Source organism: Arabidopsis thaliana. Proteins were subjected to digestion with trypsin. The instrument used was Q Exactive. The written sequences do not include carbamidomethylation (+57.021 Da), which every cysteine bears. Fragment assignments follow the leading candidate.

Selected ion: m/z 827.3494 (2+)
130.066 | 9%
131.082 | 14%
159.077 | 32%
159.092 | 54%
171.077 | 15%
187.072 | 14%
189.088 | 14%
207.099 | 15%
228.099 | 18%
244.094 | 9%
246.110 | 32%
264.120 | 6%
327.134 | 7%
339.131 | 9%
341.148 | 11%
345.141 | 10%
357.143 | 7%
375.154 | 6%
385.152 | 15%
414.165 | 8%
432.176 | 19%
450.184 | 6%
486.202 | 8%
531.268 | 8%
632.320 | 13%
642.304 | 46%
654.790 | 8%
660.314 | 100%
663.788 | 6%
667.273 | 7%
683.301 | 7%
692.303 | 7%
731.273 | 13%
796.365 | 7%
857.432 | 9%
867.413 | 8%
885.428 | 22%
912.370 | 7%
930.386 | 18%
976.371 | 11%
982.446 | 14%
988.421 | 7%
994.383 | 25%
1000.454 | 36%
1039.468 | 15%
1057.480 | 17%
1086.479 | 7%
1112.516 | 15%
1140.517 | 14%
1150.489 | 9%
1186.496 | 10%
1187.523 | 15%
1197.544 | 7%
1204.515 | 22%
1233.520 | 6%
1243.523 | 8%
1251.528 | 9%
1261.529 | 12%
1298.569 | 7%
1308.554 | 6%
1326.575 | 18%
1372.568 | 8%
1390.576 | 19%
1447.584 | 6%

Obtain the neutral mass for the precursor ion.
In daltons, 1652.684, from (m/z − 1.00728) × 2.

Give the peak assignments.
mz,ion
131.082,GT-CO internal
159.077,GT internal
159.092,imm W
187.072,AD internal
189.088,a2
207.099,y2
244.094,GAD internal
246.110,y3-H2O
264.120,y3
341.148,PGAD internal
345.141,GEGT internal
375.154,y4-H2O
385.152,b3-H2O
432.176,y5-H2O
450.184,y5
486.202,b4-H2O
531.268,SWTR internal
632.320,a5
642.304,b5-H2O
660.314,b5
796.365,b7-H2O
857.432,a8
867.413,b8-H2O
885.428,b8
930.386,y11-CH4SO
976.371,y11-H2O
982.446,b9-H2O
994.383,y11
1000.454,b9
1039.468,b10-H2O
1057.480,b10
1140.517,b11-CH4SO
1150.489,y12
1186.496,b11-H2O
1204.515,b11
1233.520,y13-H2O
1243.523,b12-H2O
1251.528,y13
1261.529,b12
1326.575,b13-CH4SO
1372.568,b13-H2O
1390.576,b13
1447.584,b14

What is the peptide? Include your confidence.
ESWTRPGADGM[Oxidation]GEGTS
Probability: 99%

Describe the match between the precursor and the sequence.
m/z calculated: 827.3441. Resulting error: +6.4 ppm.

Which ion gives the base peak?
Identity of m/z 660.314: b5 - the first 5 residues (ESWTR), charge 1+.